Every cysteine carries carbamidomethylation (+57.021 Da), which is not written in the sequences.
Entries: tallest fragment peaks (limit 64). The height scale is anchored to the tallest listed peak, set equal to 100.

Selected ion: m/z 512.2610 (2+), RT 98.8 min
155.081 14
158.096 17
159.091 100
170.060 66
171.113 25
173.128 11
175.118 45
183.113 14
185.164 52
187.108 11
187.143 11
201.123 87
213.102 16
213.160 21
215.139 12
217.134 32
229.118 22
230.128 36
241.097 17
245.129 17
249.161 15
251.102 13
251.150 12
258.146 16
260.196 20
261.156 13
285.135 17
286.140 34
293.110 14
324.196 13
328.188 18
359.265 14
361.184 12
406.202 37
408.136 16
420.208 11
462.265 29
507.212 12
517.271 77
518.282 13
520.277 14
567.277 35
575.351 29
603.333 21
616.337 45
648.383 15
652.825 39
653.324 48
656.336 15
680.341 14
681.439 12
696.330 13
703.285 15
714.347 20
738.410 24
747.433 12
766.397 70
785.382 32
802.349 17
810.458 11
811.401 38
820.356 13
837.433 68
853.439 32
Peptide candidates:
- WAYEDVIK	firm
PTMs: none | Chemical formula: C49H70N10O14 | Theoretical neutral mass: 1022.5073 Da | Matched intensity: 20% | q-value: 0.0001 | Protein match: tRNA (guanosine(18)-2'-O)-methyltransferase (trmH, O67577)
Assigned peaks: imm. W (159.091), y6 (766.397), y7 (837.433), a2 (230.128), y5 (603.333), y2 (260.196), y3 (359.265)

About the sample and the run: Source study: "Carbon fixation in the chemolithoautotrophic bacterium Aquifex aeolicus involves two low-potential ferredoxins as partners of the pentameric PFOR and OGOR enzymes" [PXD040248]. Species sampled: Aquifex aeolicus. Conditions of this sample: strain: VF5; material: cells; medium: SME mineral medium with thiosulfate under H2/CO2; time: late exponential phase; extract: total protein extract (5% SDS), S-Trap digestion. The peptides result from digestion with trypsin. The measurements used Q Exactive as the mass spectrometer and HCD for fragmentation.